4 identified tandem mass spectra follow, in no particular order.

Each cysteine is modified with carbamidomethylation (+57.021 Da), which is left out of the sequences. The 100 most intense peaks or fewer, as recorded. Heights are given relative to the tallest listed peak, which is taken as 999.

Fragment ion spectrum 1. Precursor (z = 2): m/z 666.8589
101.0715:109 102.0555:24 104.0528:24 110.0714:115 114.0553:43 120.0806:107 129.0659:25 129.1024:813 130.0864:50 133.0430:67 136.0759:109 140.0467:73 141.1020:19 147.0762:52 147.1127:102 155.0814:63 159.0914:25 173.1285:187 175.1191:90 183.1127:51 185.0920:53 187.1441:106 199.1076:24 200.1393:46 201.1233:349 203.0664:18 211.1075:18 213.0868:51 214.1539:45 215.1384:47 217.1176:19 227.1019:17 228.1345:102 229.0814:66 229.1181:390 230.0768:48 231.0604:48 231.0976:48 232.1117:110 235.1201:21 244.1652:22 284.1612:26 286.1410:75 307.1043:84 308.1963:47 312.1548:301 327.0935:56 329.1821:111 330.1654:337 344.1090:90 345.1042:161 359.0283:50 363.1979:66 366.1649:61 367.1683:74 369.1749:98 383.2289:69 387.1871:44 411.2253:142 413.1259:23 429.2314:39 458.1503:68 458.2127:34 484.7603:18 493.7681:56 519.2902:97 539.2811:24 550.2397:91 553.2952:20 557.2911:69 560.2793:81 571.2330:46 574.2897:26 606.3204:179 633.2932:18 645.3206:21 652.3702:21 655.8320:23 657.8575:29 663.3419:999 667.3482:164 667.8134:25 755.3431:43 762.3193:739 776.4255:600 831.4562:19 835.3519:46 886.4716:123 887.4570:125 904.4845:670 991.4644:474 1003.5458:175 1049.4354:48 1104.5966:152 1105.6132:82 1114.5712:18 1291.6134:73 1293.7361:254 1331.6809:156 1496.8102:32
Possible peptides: {"VETVQIGSGVTSR": "99%"}
Peak assignments: 101.0715 = Q immonium, 102.0555 = E immonium, 175.1191 = y1, 200.1393 = int VQ-CO, 201.1233 = a2, 211.1075 = b2-H2O, 213.0868 = int ET-H2O, 228.1345 = int VQ, 229.1181 = b2, 231.0976 = int ET, 312.1548 = b3-H2O, 329.1821 = int TVQ, 330.1654 = b3, 363.1979 = y3, 411.2253 = b4-H2O, 429.2314 = b4, 493.7681 = y10-NH3++, 519.2902 = y5, 539.2811 = b5-H2O, 557.2911 = b5, 606.3204 = y6, 652.3702 = b6-H2O, 657.8575 = precursor-H2O++, 663.3419 = y7, 776.4255 = y8, 886.4716 = y9-H2O, 887.4570 = y9-NH3, 904.4845 = y9, 1003.5458 = y10, 1104.5966 = y11

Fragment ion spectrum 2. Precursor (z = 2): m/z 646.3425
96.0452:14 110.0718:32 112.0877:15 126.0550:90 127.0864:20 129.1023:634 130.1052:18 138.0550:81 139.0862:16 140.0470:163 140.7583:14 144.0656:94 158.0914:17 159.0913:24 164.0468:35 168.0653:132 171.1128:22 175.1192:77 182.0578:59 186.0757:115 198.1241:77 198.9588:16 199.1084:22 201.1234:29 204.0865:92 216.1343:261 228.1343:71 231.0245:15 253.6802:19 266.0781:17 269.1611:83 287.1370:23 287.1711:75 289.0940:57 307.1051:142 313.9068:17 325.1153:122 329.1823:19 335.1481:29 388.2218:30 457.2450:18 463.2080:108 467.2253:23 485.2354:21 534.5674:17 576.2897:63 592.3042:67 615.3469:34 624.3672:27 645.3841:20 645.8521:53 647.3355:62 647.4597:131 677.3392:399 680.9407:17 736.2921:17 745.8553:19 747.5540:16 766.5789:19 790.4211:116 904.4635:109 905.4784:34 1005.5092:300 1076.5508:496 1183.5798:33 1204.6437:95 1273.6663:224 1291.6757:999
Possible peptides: {"SKATNITIQCR": "99%"}
Peak assignments: 112.0877 = R-NH3 immonium, 158.0914 = y1-NH3, 175.1192 = y1, 198.1241 = b2-H2O, 199.1084 = b2-NH3, 216.1343 = b2, 269.1611 = b3-H2O, 287.1370 = int ATN, 287.1711 = b3, 329.1823 = int TNI, 335.1481 = y2, 388.2218 = b4, 463.2080 = y3, 485.2354 = b5-NH3, 576.2897 = y4, 615.3469 = b6, 677.3392 = y5, 790.4211 = y6, 904.4635 = y7, 1005.5092 = y8, 1076.5508 = y9, 1204.6437 = y10, 1291.6757 = precursor

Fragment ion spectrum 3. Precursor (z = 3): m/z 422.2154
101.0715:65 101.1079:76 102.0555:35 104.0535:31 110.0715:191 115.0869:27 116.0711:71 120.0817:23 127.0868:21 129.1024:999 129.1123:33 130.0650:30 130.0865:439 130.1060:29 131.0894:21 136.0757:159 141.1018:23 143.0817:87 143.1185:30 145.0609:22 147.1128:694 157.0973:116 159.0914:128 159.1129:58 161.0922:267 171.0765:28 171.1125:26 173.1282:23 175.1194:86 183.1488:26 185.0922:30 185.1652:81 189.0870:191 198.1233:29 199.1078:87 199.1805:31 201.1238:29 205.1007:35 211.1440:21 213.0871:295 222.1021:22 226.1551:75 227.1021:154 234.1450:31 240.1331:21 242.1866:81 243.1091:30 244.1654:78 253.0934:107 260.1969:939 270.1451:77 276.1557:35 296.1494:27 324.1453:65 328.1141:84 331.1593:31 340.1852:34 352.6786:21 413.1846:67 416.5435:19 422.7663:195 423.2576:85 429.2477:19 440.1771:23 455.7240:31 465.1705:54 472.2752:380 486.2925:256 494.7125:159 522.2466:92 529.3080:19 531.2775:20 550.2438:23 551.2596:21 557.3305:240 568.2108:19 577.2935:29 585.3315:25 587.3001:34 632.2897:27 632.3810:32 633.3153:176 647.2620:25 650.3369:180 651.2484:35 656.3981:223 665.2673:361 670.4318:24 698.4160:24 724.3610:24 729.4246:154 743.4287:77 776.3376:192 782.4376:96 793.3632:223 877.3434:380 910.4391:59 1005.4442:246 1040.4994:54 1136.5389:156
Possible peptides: {"KPEWHDPDIK": "99%"}
Peak assignments: 101.1079 = a1, 102.0555 = E immonium, 110.0715 = H immonium, 129.1024 = y1-H2O, 130.0865 = y1-NH3, 131.0894 = y1-NH3 isotope, 147.1128 = y1, 159.0914 = W immonium, 226.1551 = b2, 242.1866 = y2-H2O, 260.1969 = y2, 328.1141 = int DPD, 331.1593 = b5-NH3++, 413.1846 = int PEW, 416.5435 = precursor-NH3+++, 455.7240 = y7++, 465.1705 = int HDPD, 472.2752 = y4, 494.7125 = b8-NH3++, 550.2438 = int PEWH, 551.2596 = b9-NH3++, 568.2108 = int EWHD, 587.3001 = y5, 665.2673 = int PEWHD, 724.3610 = y6, 776.3376 = b6-NH3, 793.3632 = b6, 910.4391 = y7, 1005.4442 = b8, 1136.5389 = y9

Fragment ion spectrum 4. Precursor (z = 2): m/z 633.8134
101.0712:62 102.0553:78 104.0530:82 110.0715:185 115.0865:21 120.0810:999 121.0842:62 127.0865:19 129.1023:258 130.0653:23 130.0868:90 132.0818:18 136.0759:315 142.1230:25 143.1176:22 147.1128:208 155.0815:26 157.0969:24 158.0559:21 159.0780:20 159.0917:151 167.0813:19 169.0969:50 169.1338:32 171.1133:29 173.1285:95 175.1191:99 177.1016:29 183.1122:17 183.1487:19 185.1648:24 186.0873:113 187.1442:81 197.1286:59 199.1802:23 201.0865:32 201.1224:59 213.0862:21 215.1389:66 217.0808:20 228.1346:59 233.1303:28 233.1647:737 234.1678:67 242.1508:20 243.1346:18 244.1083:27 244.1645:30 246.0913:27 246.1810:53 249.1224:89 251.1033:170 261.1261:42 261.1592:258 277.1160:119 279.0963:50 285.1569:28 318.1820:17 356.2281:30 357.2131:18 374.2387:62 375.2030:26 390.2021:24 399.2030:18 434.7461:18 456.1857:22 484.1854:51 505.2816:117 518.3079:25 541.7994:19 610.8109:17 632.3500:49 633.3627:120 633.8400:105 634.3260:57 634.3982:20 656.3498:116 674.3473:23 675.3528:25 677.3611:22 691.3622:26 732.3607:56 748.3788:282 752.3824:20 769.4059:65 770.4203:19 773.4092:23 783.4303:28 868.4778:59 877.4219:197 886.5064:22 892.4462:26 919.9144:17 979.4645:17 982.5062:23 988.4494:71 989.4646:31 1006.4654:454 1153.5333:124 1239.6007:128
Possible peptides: {"LFEEGWMQVK": "99%"}
Peak assignments: 101.0712 = Q immonium, 102.0553 = E immonium, 104.0530 = M immonium, 120.0810 = F immonium, 121.0842 = F immonium isotope, 129.1023 = y1-H2O, 130.0868 = y1-NH3, 147.1128 = y1, 159.0917 = W immonium, 228.1346 = int QV, 233.1647 = a2, 234.1678 = a2 isotope, 244.1083 = int GW, 246.1810 = y2, 249.1224 = int FE-CO, 261.1592 = b2, 277.1160 = int FE, 356.2281 = y3-H2O, 357.2131 = y3-NH3, 374.2387 = y3, 390.2021 = b3, 505.2816 = y4, 691.3622 = y5, 748.3788 = y6, 877.4219 = y7, 988.4494 = y8-H2O, 1006.4654 = y8, 1153.5333 = y9

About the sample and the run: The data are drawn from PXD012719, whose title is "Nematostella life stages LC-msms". Sampled organism(s): Nematostella vectensis. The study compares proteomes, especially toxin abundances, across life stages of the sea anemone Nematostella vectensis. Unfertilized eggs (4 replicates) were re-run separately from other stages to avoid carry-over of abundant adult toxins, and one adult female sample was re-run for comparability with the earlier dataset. The enzyme used for digestion was trypsin. Mass spectrometer used: Q Exactive. Fragments with a clear isotope pattern were recalculated as singly charged ions.